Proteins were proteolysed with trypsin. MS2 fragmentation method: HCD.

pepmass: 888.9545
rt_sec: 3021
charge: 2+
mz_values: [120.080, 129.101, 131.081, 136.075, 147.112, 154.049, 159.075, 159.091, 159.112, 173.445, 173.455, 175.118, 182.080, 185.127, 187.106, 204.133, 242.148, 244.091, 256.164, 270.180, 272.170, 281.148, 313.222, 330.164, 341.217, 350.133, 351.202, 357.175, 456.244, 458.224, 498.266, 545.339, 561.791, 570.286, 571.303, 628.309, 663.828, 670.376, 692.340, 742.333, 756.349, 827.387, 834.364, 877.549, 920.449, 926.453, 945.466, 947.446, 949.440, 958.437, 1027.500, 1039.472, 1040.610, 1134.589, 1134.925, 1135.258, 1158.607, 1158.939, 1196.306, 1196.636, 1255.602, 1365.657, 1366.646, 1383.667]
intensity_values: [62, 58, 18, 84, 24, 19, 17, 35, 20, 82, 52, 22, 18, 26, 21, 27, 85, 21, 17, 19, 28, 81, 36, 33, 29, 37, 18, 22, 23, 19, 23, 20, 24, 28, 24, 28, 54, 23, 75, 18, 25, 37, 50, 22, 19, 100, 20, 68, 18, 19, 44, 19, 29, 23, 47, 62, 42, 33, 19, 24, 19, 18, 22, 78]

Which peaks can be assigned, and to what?
136.08 immonium Y; 182.08 y1; 185.13 b2; 242.15 internal AGL; 244.09 internal DAG; 256.16 b3; 270.18 internal GLV; 281.15 y2; 330.16 internal TLD; 341.22 internal AGLV; 357.18 internal ADAV; 570.29 b6; 756.35 b8; 827.39 b9; 926.45 b10; 1027.50 b11; 1255.60 b13; 1365.66 b15-H2O; 1366.65 b15-NH3; 1383.67 b15

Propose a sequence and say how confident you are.
AIAANEADAVTLDAGLVY (99%)